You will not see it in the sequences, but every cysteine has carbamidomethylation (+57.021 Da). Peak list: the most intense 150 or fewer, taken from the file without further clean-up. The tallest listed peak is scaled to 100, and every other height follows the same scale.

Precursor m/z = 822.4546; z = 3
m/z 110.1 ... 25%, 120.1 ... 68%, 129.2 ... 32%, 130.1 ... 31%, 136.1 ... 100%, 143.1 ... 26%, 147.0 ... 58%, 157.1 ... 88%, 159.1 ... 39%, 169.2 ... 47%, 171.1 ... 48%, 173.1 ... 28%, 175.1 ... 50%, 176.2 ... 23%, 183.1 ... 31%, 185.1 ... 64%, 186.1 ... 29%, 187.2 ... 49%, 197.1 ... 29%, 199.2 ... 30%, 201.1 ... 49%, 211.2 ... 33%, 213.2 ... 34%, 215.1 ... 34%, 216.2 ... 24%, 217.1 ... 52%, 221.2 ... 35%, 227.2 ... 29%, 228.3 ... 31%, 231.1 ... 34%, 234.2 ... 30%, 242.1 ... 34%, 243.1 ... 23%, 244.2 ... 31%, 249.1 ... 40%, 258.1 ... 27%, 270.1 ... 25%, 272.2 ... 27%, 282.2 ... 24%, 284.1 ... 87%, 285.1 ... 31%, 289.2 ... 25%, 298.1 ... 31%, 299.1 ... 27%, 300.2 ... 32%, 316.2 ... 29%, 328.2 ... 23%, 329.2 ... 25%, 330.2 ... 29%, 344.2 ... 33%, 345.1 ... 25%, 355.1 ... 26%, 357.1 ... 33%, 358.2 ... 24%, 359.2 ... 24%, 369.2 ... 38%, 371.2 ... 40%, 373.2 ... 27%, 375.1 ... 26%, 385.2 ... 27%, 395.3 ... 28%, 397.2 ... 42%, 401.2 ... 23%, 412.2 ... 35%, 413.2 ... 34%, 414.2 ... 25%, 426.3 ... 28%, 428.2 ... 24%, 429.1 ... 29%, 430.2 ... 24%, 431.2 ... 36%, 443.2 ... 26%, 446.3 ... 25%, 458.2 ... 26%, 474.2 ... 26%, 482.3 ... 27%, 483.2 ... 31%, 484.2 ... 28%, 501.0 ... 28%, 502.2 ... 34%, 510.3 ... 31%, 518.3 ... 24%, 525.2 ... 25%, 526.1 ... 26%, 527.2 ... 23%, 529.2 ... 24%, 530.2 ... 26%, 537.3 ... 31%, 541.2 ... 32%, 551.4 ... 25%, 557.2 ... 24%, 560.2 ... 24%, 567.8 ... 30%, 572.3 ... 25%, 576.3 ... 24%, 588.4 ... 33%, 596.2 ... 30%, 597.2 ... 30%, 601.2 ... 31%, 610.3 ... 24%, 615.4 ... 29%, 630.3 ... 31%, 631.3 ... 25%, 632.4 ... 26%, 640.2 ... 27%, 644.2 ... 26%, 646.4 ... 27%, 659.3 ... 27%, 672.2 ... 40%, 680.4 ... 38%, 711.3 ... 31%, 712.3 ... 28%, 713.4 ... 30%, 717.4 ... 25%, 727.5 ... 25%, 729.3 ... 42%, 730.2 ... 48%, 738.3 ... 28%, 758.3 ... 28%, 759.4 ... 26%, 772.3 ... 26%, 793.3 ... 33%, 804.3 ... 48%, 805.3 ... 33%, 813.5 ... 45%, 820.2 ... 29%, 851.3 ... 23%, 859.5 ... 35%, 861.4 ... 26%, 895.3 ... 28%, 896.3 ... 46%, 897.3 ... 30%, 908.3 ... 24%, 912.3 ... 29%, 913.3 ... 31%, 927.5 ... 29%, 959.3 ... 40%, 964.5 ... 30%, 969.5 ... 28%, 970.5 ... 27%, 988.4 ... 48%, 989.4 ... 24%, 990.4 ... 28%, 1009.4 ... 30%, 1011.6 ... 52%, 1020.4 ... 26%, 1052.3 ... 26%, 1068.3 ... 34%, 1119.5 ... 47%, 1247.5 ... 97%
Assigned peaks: y1 +R (175.1), y4 +KKA (502.2), y7 +VEM (861.4), b4++ (213.2), b7 +AEL (738.3), b8++ +L (426.3), b11++ +AGA (526.1), b13++ +HV (644.2), b15++ +GN (729.3), y1-H2O (157.1), y5-H2O (615.4), immonium H (110.1), immonium F (120.1)
Peptide call: LR[+0.9840]PGAELLAGAHVGNFVEMKKAR
Confidence in the match: 45%
Also possible: LRPGAELLAGAHVGN[+0.9840]FVEMKKAR, probability 5%

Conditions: organism=Salmonella phage SPN3US. Sample details: material: cells; medium: M9CA medium with glucose. Digestion of the proteins employed trypsin. The peptides were measured on Orbitrap Fusion Lumos. Fragment masses are of low resolution, good to about 0.5 m/z.